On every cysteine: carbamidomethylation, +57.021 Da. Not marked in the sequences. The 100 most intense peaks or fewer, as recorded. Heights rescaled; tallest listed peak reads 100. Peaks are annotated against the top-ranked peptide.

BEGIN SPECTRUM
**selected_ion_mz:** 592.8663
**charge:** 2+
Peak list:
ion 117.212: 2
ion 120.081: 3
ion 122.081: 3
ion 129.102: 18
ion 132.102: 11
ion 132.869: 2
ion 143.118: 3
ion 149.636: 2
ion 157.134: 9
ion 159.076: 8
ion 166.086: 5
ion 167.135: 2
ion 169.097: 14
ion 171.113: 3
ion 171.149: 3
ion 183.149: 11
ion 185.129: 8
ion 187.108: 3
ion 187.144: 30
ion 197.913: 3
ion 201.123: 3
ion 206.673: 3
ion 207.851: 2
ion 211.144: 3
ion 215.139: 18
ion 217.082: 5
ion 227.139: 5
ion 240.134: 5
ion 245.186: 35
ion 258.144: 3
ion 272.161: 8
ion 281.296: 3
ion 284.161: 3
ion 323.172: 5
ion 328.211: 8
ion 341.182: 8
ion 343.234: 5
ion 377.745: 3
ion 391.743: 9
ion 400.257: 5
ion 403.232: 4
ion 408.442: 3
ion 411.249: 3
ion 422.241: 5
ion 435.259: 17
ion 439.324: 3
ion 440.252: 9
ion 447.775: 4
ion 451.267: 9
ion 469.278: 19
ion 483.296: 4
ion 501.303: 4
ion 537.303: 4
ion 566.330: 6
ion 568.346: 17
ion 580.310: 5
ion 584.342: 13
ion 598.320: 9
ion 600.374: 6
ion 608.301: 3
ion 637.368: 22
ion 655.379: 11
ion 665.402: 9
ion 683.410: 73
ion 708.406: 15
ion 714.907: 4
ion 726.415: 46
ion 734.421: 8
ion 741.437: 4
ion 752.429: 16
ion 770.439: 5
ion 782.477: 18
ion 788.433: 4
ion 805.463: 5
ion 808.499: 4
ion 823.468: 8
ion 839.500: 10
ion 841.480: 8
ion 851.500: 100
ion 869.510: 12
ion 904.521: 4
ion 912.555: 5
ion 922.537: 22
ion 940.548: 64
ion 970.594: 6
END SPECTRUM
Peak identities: 132.102 [y1], 245.186 [y2], 970.594 [y10], 215.139 [b2], 343.234 [b3], 400.257 [b4], 584.342 [b6], 683.410 [b7], 782.477 [b8], 391.743 [b8^2+], 869.510 [b9], 435.259 [b9^2+], 940.548 [b10], 566.330 [b6-H2O], 284.161 [b6-NH3^2+], 665.402 [b7-H2O], 851.500 [b9-H2O], 922.537 [b10-H2O], 187.144 [a2], 912.555 [a10], 157.134 [internal AI-CO], 159.076 [internal SA], 169.097 [internal SV-H2O], 185.129 [internal AI], 187.108 [internal SV], 240.134 [internal VSA-H2O], 258.144 [internal VSA], 272.161 [internal SAI], 341.182 [internal GPSV]
Sequence: TLKGPSVVSAIL, confident
Chemical formula: C54H97N13O16
Calculated monoisotopic mass: 1183.7176 Da
Precursor mass error: +0.4 ppm
Intensity explained: 58%
Bond coverage: 9 of 11
Source protein: U3 small nucleolar RNA-associated protein 13 C-terminal domain-containing protein (CELE_Y53C12B.1, O18215)
Protein's organism: Caenorhabditis elegans
Measured neutral mass: 1183.718 Da
Order not shown by the fragments: T1-L2, P5-S6

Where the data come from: Sample from Caenorhabditis elegans. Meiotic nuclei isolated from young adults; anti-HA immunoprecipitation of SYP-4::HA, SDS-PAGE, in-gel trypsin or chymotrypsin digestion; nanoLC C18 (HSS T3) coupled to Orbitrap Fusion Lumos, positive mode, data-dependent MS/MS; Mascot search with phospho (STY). The sample: strain: syp-4::ha(ie29); gfp::cosa-1(meIs8); genotype: HA-tagged SYP-4, GFP-tagged COSA-1; material: meiotic nuclei from germline; time: young adult (48 hours after L1); medium: peptone-enriched nematode growth medium with E. coli OP50; treatment: bait: anti-HA antibody (SYP-4::HA); extract: anti-HA immunoprecipitation, in-gel digestion. Cleavage enzyme: chymotrypsin.